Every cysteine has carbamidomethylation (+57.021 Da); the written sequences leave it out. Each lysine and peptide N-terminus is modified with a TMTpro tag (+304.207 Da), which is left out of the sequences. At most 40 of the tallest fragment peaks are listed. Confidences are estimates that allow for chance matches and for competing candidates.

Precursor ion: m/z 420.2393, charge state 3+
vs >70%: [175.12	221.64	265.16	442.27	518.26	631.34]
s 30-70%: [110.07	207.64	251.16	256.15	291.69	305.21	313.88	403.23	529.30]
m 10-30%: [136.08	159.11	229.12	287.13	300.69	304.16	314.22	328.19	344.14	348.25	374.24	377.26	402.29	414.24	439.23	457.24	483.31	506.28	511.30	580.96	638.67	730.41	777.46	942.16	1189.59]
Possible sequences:
- HSVLDVER (confident)
Formula: C48[13C]7H92N14[15N]2O17
Explained intensity: 66%
Bonds covered: 7 of 7
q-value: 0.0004
Protein's organism: Homo sapiens
Neutral mass: 1257.696 Da
Order taken from the database: none
Assignments:
518.26 y4
631.34 y5
265.16 b2++
175.12 y1
442.27 b1
221.64 b1++
403.23 y3
529.30 b2
256.15 b2-H2O++
305.21 intact tag
110.07 H immonium
414.24 precursor-H2O+++
511.30 b2-H2O
287.13 y2-NH3
328.19 int. VLD
730.41 y6
304.16 y2
344.14 int. DVE

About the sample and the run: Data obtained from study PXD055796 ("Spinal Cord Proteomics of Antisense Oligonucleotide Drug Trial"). Organism(s): Homo sapiens. Proteolysis was carried out with trypsin. Note that the data were acquired on Orbitrap Astral with HCD fragmentation.